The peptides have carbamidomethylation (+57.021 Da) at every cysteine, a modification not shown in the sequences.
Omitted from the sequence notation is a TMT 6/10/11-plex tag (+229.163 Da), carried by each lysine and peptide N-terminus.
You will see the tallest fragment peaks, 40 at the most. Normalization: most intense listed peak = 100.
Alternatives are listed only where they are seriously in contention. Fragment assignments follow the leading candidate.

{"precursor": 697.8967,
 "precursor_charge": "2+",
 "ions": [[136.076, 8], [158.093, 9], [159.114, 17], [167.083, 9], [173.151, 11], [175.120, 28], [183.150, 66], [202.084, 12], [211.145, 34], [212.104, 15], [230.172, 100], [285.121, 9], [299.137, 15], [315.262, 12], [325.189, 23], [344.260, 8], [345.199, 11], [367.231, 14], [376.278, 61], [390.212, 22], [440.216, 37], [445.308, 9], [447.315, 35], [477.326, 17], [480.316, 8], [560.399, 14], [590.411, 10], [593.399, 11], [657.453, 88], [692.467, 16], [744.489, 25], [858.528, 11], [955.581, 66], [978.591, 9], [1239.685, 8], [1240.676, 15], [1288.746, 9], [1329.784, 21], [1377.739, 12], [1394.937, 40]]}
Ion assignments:
y(1)	175.120
y(4)	390.212
b(1)	367.231
b(2)	480.316
b(3)	593.399
b(4)	692.467
y(1)-NH3	158.093
tag ion	230.172
Sequences that fit:
1. HLLVPTDGSAR (prob. 0.90)
Modifications: only the fixed ones
Calculated monoisotopic mass: 1393.7881 Da
Mass error: -6.6 ppm
Explained intensity: 22%
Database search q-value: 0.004
Order not shown by the fragments: P5-D7, G8-A10

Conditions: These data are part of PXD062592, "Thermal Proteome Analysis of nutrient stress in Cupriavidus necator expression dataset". Sample: Cupriavidus necator H16. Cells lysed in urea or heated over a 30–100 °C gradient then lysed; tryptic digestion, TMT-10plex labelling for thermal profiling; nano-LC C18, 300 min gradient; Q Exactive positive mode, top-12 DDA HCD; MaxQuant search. The peptides result from digestion with trypsin. Measurements were performed with Q Exactive as the instrument. The software merged each recognised isotope cluster into one peak at charge 1.